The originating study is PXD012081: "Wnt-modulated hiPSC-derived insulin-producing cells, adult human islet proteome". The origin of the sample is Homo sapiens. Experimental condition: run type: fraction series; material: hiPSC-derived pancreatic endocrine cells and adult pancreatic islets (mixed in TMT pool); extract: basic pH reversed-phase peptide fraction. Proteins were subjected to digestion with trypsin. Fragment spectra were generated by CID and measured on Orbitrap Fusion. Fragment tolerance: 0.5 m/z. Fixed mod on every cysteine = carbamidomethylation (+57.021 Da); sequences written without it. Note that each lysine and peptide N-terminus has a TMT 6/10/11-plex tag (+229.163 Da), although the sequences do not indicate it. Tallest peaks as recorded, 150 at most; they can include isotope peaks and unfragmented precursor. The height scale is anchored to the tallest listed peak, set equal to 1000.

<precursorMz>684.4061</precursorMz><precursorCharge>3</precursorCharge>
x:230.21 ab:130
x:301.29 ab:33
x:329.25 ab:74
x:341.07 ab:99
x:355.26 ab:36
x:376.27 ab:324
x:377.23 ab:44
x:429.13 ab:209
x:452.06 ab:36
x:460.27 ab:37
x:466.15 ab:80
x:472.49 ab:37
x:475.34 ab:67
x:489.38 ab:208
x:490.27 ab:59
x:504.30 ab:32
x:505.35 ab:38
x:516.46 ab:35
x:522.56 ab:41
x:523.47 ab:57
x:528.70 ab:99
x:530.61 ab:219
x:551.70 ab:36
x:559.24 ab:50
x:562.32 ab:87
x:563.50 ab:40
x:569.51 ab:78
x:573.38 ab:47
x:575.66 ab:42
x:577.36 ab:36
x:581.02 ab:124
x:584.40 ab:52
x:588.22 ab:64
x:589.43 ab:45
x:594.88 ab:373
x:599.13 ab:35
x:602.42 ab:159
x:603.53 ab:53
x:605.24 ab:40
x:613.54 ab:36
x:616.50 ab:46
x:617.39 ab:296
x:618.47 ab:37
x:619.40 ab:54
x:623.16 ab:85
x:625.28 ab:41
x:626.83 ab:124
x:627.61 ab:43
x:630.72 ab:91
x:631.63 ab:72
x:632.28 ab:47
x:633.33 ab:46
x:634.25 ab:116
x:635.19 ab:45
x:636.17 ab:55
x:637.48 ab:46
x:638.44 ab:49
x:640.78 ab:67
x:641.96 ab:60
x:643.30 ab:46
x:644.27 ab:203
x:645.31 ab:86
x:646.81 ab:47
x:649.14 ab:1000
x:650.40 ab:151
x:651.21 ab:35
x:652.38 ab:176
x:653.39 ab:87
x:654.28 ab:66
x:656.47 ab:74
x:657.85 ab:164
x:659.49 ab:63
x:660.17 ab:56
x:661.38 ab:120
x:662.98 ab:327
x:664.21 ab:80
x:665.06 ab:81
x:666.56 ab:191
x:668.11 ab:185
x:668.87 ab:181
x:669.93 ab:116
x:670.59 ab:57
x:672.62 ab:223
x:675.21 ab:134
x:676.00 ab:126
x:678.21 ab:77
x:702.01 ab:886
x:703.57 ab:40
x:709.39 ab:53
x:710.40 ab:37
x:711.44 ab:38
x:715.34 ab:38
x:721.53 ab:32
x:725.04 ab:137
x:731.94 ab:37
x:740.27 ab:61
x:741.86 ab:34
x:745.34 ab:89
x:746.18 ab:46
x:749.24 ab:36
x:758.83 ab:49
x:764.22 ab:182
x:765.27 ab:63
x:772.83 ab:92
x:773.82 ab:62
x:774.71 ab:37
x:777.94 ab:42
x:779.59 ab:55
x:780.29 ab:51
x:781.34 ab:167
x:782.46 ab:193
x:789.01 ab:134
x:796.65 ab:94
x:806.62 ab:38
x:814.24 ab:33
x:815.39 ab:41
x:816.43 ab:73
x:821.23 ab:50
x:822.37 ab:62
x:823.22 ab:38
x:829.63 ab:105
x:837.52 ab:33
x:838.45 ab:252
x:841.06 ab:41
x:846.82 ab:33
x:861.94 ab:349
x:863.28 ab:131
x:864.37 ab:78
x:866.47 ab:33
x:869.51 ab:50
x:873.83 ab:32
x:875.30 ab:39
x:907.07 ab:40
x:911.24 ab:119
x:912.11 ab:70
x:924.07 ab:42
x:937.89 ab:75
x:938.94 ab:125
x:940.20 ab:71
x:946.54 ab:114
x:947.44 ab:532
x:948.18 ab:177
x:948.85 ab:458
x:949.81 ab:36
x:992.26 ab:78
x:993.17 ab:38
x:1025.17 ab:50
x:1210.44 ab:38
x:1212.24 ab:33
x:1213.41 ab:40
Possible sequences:
1. VMIKEEVDSSVK (prob. 99%)
Modified residues: only the fixed ones
Elemental formula: C82[13C]12H162N17[15N]3O27S
Calculated monoisotopic mass: 2050.1953 Da
Cleavages seen: 8 of 11
Source protein: SPATS2-like protein (SPATS2L, Q9NUQ6)
Position in protein: 240-251
Taxon: Homo sapiens
Order not fixed by the main ion series: I3-E6
Fragment annotation:
- 376.27: y_1
- 562.32: y_3
- 649.14: y_4
- 764.22: y_5
- 863.28: y_6
- 796.65: y_10++
- 861.94: y_11++
- 594.88: b_6++
- 644.27: b_7++
- 702.01: b_8++
- 745.34: b_9++
- 789.01: b_10++
- 838.45: b_11++
- 377.23: y_1 iso1
- 563.50: y_3 iso1
- 765.27: y_5 iso1
- 864.37: y_6 iso1